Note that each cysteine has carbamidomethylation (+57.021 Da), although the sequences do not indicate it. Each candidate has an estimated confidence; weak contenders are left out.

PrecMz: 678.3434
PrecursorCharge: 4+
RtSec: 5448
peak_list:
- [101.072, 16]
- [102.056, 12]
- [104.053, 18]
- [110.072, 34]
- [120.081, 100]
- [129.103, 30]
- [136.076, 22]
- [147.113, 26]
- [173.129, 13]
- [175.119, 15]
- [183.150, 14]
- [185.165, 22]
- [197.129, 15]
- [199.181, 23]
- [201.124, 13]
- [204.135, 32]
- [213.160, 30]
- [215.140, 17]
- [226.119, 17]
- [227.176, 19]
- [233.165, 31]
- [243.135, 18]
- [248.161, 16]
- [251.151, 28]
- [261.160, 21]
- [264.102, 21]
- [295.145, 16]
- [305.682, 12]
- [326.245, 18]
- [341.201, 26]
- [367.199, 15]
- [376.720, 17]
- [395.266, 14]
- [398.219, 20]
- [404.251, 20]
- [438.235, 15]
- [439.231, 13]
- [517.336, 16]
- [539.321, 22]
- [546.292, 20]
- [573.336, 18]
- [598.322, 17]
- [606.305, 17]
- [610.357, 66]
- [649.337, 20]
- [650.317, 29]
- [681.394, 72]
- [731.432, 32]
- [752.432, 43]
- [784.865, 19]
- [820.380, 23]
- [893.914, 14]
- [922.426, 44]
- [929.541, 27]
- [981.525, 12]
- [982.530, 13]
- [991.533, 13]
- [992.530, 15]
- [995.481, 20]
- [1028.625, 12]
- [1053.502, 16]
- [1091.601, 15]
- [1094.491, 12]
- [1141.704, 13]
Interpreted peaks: 147.113: y1 +K, 204.135: y2 +G, 367.199: y3 +Y, 438.235: y4 +A, 650.317: y6 +PD, 1053.502: y10, 784.865: y15^2+, 820.380: y16^2+ +A, 893.914: y17^2+ +F, 922.426: y18^2+ +G, 129.103: y1-18, 101.072: imm Q, 110.072: imm H, 120.081: imm F, 136.076: imm Y
Match: (ac)-LGALSGAAALGFASYGAHGAQFPDAYGK 90%
Molecular formula: C124H180N32O37; Intensity explained: 30%; Backbone bonds with an ion: 10 of 27; Source protein: Transmembrane protein 256 (TMEM256, Q8N2U0); Observed mass: 2709.344 Da; Stretches of unproven order: L1-L10, S14-H18, G19-F22, P23-D24

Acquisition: Sampled organism(s): Homo sapiens. The sample: material: bladder tissue; method: LC-MS/MS, Q Exactive HF. Proteins were cut into peptides with trypsin. Peptides were fragmented with HCD.